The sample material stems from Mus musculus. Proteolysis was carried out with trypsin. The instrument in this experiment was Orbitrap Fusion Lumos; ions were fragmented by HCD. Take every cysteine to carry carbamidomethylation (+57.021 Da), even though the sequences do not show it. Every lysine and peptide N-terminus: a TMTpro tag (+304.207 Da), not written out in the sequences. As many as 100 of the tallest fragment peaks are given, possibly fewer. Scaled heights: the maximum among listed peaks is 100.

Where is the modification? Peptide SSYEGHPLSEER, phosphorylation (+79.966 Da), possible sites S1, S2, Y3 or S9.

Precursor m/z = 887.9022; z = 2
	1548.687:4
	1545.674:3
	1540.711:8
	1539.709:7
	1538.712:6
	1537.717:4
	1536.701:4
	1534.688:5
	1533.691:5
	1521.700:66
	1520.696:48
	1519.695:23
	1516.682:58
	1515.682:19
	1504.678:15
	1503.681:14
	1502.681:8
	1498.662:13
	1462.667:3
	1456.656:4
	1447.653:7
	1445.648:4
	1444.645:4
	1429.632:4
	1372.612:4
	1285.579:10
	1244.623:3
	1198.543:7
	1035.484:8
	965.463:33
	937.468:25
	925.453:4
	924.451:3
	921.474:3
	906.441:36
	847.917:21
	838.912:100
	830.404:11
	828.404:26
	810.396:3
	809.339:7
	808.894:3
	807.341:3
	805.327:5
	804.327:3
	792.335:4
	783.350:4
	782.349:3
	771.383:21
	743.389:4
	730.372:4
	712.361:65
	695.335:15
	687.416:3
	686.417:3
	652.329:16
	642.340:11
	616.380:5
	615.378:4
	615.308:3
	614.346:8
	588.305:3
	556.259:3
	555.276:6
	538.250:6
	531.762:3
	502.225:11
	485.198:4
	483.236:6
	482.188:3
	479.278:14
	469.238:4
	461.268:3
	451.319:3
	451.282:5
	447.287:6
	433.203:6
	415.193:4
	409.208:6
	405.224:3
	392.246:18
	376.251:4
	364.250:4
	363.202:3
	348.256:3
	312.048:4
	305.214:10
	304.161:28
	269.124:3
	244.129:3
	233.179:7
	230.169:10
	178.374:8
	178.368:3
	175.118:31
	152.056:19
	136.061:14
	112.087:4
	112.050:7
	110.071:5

The site of modification is S9; the peptide is SSYEGHPLS[+79.9663]EER. The ion evidence from b(4) at 771.383, b(5) at 828.404 and b(6) at 965.463 matches a modified S9 and not a modification on Y3. Putting the modification on S9 matches b(4) at 771.383, b(5) at 828.404 and b(6) at 965.463; putting it on S2 does not. Modification at S9 explains b(4) at 771.383, b(5) at 828.404 and b(6) at 965.463; modification at S1 does not.

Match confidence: 99%
Labelled peaks: 838.912 precursor-H3PO4++ | 712.361 y(6)-H3PO4 | 906.441 y(8)-H3PO4 | 965.463 b(6) | 175.118 y(1) | 304.161 y(2) | 828.404 b(5) | 937.468 a(6) | 771.383 b(4) | 392.246 b(1) | 479.278 b(2) | 502.225 y(4)-H3PO4 | 642.340 b(3) | 305.214 tag ion | 1285.579 y(11)-H3PO4 | 1035.484 y(9)-H3PO4 | 614.346 a(3) | 1198.543 y(10)-H3PO4 | 433.203 y(3) | 483.236 b(6)++ | 110.071 immonium H | 451.282 a(2) | 743.389 a(4) | 364.250 a(1) | 415.193 y(3)-H2O | 112.087 immonium R-NH3 | 792.335 y(6)-H2O | 615.308 y(5)-H3PO4 | 1244.623 b(9)-H3PO4 | 531.762 b(7)++ | 588.305 b(8)++ | 405.224 internal-GHPL | 810.396 b(5)-H2O | 461.268 b(2)-H2O